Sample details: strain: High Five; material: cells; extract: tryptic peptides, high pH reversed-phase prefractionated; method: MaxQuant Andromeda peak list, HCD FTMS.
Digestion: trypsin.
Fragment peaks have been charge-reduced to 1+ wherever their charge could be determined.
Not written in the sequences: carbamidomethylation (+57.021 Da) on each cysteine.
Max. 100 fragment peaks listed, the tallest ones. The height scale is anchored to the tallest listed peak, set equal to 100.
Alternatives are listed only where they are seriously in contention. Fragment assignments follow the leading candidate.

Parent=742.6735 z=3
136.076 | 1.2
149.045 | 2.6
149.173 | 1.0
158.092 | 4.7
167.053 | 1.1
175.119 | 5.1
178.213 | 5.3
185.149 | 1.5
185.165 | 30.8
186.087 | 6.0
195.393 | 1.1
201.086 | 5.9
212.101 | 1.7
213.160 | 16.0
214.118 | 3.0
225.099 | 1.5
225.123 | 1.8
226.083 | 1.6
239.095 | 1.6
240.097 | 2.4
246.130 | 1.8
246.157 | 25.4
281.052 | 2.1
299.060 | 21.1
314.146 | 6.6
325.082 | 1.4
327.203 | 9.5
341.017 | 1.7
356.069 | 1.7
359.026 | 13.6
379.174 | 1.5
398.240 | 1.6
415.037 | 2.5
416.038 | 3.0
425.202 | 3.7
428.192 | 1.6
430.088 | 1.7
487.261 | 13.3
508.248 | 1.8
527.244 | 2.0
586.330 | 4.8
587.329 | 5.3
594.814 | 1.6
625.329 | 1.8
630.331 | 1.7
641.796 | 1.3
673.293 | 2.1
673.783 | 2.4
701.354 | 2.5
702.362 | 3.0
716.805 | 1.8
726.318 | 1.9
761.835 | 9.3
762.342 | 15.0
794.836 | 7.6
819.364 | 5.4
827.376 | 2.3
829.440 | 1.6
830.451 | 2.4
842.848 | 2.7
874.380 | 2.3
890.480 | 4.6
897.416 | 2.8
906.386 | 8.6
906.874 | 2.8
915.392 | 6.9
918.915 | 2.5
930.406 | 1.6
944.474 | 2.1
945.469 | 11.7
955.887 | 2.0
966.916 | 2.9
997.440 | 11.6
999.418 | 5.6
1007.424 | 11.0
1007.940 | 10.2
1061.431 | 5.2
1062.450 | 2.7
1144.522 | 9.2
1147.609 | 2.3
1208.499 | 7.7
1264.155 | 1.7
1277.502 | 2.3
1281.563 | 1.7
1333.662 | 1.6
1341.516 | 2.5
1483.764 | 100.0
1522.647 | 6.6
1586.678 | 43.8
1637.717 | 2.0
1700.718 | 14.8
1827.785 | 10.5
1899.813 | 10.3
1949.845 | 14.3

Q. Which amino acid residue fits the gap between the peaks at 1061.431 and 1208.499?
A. It works out to 147.068, which fits phenylalanine (F) (residue mass 147.068).

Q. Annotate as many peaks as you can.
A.
mz,ion
175.119,y1 +R
246.157,y2 +A
508.248,y4 +FD
726.318,y6 +SM
827.376,y7 +T
1061.431,y9 +M(ox)S
1208.499,y10 +F
673.293,y11^2 +H
716.805,y12^2 +S
1586.678,y14 +PG
1700.718,y15 +N
1899.813,y17 +AQ
1007.424,y18^2 +N
213.160,b2 +LV
327.203,b3 +N
398.240,b4 +A
158.092,y1-17
997.440,y9-64
1281.563,y11-64
906.386,y16-17^2
1949.845,y18-64
185.165,a2
314.146,NAQ internal
379.174,PGSH internal
428.192,NAQN internal

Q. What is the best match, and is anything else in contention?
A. LVNAQNPGSHFM(ox)STSMFDAR
ID confidence: probable
Close rivals: LVNAQNPGSHFMSTSM(ox)FDAR (outside chance)
The site of the modification is ambiguous.

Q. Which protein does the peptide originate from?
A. DNA helicase (LOC118273940, A0A2H1W000, Spodoptera frugiperda), residues 899 to 918 (shared; other genes: 1).

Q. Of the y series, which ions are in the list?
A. y1, y2, y4, y6, y7, y9, y10, y11, y12, y14, y15, y17 and y18.

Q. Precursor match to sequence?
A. Calculation gives m/z 742.6737, hence an error of -0.3 ppm.